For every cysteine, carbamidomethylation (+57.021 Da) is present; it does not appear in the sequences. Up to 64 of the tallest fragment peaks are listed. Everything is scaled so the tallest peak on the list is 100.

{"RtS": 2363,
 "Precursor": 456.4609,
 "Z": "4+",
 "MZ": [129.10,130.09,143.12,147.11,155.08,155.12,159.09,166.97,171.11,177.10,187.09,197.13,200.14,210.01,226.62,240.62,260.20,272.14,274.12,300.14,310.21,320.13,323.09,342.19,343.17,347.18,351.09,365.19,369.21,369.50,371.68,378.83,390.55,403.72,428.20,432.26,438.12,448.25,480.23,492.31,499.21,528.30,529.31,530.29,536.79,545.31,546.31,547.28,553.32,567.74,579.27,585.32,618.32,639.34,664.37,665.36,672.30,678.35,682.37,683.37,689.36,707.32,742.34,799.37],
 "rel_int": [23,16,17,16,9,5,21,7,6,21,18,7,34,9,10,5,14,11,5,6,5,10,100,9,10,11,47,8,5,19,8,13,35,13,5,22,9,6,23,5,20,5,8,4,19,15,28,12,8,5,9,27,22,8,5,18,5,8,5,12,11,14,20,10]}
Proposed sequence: RDAHWSEDHAADSRGL
Posterior probability: 99%
Next best: none found
Molecular formula: C75H111N27O27; Backbone bonds with an ion: 9 of 15; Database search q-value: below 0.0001; From protein: ADP-ribose pyrophosphatase, mitochondrial (Nudt9, Q8BVU5); Residues: 335-350; Species: Mus musculus; Observed mass: 1821.814 Da
Ion assignments: 432.26 y4, 547.28 y5, 618.32 y6, 689.36 y7, 579.27 y11²⁺, 672.30 y12²⁺, 272.14 b2, 343.17 b3, 480.23 b4, 240.62 b4²⁺, 499.21 b8²⁺, 567.74 b9²⁺, 378.83 b9³⁺, 171.11 y2-H2O, 159.09 immonium W

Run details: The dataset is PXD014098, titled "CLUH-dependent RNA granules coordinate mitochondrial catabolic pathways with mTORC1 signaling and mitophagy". The sample derives from Mus musculus. Proteins were subjected to digestion with trypsin. Measured on Q Exactive (HCD).